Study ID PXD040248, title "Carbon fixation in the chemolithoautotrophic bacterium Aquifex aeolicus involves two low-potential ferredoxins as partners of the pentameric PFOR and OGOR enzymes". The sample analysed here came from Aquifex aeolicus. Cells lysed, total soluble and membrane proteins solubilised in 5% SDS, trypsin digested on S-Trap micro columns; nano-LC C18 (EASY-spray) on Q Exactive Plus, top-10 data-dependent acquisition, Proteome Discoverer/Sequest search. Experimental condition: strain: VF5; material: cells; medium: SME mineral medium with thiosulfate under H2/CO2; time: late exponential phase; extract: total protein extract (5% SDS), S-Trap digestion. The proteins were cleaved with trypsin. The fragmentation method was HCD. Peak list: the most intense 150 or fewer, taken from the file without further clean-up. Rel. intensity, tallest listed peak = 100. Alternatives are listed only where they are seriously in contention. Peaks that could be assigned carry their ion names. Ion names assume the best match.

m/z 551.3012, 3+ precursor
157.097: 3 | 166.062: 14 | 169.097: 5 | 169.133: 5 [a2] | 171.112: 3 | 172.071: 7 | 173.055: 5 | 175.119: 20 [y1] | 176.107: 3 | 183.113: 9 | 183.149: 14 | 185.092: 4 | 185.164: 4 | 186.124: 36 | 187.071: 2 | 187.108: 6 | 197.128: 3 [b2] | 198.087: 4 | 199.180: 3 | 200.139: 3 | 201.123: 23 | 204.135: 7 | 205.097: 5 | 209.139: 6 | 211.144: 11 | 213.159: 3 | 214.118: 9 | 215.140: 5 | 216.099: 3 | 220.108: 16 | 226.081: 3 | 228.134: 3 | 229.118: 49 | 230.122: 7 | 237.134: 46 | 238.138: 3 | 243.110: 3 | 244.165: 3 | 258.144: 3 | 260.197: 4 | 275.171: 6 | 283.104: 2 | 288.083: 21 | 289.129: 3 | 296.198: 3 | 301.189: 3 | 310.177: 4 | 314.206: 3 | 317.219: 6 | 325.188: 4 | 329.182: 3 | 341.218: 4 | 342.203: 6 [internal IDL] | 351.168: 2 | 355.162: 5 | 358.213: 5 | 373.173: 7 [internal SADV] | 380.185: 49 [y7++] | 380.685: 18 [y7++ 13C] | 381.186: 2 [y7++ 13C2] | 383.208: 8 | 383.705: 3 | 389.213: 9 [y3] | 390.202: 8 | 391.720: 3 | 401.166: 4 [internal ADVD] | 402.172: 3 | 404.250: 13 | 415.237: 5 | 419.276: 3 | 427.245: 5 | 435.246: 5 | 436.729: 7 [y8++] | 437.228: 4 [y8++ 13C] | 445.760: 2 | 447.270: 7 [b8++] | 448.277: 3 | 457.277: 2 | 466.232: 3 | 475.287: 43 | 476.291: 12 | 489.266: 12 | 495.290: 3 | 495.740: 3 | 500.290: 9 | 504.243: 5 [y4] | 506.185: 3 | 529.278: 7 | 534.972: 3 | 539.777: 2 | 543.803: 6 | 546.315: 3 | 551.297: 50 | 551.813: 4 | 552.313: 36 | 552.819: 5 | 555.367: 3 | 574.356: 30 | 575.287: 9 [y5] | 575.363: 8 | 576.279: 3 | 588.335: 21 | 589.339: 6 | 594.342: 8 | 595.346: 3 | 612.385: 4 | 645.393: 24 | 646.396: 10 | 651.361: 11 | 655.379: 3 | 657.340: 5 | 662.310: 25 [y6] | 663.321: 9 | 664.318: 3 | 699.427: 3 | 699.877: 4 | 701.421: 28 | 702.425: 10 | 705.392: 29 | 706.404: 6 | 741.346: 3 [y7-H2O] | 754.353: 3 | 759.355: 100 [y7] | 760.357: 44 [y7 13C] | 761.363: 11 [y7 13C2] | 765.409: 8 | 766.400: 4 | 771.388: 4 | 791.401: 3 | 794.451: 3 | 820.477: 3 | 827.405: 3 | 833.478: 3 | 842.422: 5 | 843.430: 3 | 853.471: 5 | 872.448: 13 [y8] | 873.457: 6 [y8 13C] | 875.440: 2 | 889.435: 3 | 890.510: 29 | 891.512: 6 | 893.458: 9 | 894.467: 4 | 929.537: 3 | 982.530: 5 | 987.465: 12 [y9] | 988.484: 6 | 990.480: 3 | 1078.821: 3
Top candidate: PVINKIDLPSADVDR
Estimated confidence: 0.90
Mods: none | Formula: C72H122N20O24 | Calculated mass: 1650.8941 Da | Intensity explained: 26% | Bond coverage: 9 of 14 | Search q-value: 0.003 | Measured neutral mass: 1650.882 Da